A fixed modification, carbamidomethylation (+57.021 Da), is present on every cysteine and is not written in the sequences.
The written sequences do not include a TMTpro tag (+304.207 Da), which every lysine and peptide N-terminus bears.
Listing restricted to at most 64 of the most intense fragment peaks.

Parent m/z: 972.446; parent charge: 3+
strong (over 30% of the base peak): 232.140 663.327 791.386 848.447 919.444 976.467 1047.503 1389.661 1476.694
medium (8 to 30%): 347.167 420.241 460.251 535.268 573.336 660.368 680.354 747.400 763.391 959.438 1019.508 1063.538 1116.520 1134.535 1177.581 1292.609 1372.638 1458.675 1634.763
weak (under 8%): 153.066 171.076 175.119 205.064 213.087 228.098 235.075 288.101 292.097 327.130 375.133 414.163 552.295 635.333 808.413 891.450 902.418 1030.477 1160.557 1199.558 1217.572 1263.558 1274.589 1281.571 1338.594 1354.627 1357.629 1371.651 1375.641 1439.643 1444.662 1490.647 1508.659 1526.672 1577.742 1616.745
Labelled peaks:
- 175.119: y1
- 232.140: y2
- 347.167: y3
- 460.251: y4
- 573.336: y5
- 660.368: y6
- 747.400: y7
- 848.447: y8
- 1063.538: y10
- 1177.581: y11
- 1292.609: y12
- 1389.661: y13
- 1476.694: y14
- 1577.742: y15
- 1634.763: y16
- 420.241: b1
- 535.268: b2
- 663.327: b3
- 791.386: b4
- 919.444: b5
- 976.467: b6
- 1047.503: b7
- 1134.535: b8
- 1281.571: b9
- 1338.594: b10
- 1439.643: b11
- 1526.672: b12
- 1160.557: y11-NH3
- 1274.589: y12-H2O
- 1371.651: y13-H2O
- 1372.638: y13-NH3
- 1458.675: y14-H2O
- 1616.745: y16-H2O
- 902.418: b5-NH3
- 959.438: b6-NH3
- 1030.477: b7-NH3
- 1116.520: b8-H2O
- 1217.572: b9-CH4SO
- 1263.558: b9-H2O
- 1375.641: b11-CH4SO
- 1508.659: b12-H2O
- 635.333: a3
- 763.391: a4
- 891.450: a5
- 1019.508: a7
- 205.064: internal M[Oxidation]G
- 213.087: internal PD
- 235.075: internal SM[Oxidation]
- 292.097: internal SM[Oxidation]G
- 327.130: internal PDN
- 414.163: internal SPDN
First choice: DDQQQGASM[Oxidation]GTSPDNSQTSSLIDGR [firm]
Intensity explained: 94% | Bonds covered: 23 of 24 | Protein: Long-chain-fatty-acid--CoA ligase ACSBG1 (Acsbg1, Q924N5) | Protein's organism: Rattus norvegicus | Measured neutral mass: 2914.316 Da

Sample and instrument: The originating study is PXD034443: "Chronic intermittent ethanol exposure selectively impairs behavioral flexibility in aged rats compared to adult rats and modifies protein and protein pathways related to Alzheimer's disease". Sample source (organism): Rattus norvegicus. Experimental condition: material: hippocampus; time: aged (70 weeks old at start); tmt mix: ethanol gavage and water gavage rats; fraction: 4. Cleavage enzyme: trypsin. For these measurements the instrument was Q Exactive HF.